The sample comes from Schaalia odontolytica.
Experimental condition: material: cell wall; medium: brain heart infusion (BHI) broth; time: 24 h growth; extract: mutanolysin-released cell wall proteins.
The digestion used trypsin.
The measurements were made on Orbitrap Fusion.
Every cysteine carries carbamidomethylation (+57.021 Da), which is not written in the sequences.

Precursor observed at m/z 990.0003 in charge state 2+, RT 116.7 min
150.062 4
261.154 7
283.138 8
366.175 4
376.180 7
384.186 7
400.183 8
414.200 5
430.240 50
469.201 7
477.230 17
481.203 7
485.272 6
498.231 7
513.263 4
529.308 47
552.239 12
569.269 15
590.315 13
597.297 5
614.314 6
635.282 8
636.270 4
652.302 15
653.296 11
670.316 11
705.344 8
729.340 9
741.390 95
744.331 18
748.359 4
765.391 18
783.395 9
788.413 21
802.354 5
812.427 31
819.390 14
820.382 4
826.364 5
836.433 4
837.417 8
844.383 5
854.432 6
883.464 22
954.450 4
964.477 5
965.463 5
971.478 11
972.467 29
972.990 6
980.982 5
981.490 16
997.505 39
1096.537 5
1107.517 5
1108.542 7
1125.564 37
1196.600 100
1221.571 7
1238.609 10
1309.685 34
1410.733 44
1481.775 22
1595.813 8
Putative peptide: PANTNATIAQNAAPDVPASR 99%
PTMs: none | Chemical formula: C82H135N27O30 | Calculated monoisotopic mass: 1977.9868 Da | Mass error: -0.4 ppm | Cleavages seen: 13 of 19 | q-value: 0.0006 | Measured neutral mass: 1977.986 Da
Ion assignments:
mz,ion
283.138,b3
366.175,b4-18
384.186,b4
430.240,y4
481.203,b5-17
498.231,b5
529.308,y5
552.239,b6-17
569.269,b6
652.302,b7-18
653.296,b7-17
670.316,b7
741.390,y7
765.391,b8-18
783.395,b8
812.427,y8
836.433,b9-18
837.417,b9-17
854.432,b9
883.464,y9
964.477,b10-18
965.463,b10-17
981.490,parent-17^2
997.505,y10
1096.537,b11
1108.542,y11-17
1125.564,y11
1196.600,y12
1238.609,b13
1309.685,y13
1410.733,y14
1481.775,y15
1595.813,y16